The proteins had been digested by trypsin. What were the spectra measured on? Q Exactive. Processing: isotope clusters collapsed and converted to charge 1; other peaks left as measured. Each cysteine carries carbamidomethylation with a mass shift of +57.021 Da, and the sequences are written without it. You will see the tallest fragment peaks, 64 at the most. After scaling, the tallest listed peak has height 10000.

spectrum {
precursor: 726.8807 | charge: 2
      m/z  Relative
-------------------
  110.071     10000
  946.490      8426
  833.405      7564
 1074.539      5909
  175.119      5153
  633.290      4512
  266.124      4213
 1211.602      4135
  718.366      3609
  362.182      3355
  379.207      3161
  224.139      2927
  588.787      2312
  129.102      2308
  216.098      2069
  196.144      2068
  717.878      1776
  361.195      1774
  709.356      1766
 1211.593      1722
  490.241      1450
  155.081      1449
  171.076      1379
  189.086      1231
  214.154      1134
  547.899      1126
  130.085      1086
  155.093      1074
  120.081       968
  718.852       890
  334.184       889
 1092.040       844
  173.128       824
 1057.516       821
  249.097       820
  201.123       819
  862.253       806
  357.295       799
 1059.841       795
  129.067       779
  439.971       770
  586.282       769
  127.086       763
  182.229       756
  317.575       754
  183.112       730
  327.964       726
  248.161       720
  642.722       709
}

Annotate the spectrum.
y1 +R at 175.119; y5 at 633.290; y7 +SI at 833.405; y8 +L at 946.490; y9 +Q at 1074.539; y10 +H at 1211.602; b3 +QLH at 379.207; y9-NH3 at 1057.516; b2-H2O at 224.139; b3-H2O at 361.195; b3-NH3 at 362.182; b4-NH3 at 490.241; a2 at 214.154; precursor-H2O++ at 717.878; precursor-NH3++ at 718.366; int. LS-CO at 173.128; int. LS-H2O at 183.112; int. LS at 201.123; int. NT at 216.098; int. HQ at 266.124; imm H at 110.071

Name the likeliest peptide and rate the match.
QLHQLSINTQDR
Confidence: confident
Other contenders: -

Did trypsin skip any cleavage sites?
No site was missed.

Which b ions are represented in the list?
b3.

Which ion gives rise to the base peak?
The peak at m/z 110.071 is imm H: the immonium ion of histidine.

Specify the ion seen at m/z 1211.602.
The ion observed at m/z 1211.602 is y10. It represents the last 10 residues (HQLSINTQDR), charge 1+.